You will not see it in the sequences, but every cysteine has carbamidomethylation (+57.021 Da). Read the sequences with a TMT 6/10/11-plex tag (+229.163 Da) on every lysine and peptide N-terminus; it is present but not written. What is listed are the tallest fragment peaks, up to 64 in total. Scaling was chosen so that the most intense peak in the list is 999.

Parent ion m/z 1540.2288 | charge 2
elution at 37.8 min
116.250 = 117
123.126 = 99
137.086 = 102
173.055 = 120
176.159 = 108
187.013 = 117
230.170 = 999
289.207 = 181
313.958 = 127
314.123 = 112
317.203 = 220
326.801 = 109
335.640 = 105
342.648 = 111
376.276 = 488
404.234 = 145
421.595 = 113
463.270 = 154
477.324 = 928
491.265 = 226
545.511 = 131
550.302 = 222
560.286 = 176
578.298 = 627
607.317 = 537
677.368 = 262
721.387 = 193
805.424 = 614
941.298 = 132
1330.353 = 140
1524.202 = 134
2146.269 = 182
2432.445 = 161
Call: SSSSVQLM[Oxidation]ESSESTNTTIEDEDTK - good, 90%
Mods: oxidation on M8
Formula: C118[13C]8H209N29[15N]2O55S
Calculated monoisotopic mass: 3078.4440 Da
Precursor error: -0.3 ppm
Share of listed intensity explained: 66%
Bonds covered: 9 of 23
Species: Mus musculus
Fragment annotation: 230.17 = intact tag; 477.32 = y2; 578.30 = b4; 805.42 = b6; 376.28 = y1; 677.37 = b5; 491.27 = b3; 550.30 = a4; 317.20 = b1; 721.39 = y4; 289.21 = a1; 560.29 = b4-H2O; 463.27 = a3; 404.23 = b2

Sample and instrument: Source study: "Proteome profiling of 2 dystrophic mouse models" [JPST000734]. organism=Mus musculus. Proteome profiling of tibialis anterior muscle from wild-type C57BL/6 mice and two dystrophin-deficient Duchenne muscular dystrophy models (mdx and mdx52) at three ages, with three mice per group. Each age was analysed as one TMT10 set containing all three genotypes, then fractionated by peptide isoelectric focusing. The sample: strain: C57BL/6 background; material: tibialis anterior muscle; health: mixed: healthy and Duchenne muscular dystrophy models; time: 16 weeks of age; multiplexed genotypes: wild type, mdx, mdx52 (3 mice each); fraction: IEF fraction 09. The peptides come from proteins digested with trypsin. Acquisition details: instrument Q Exactive, fragmentation HCD.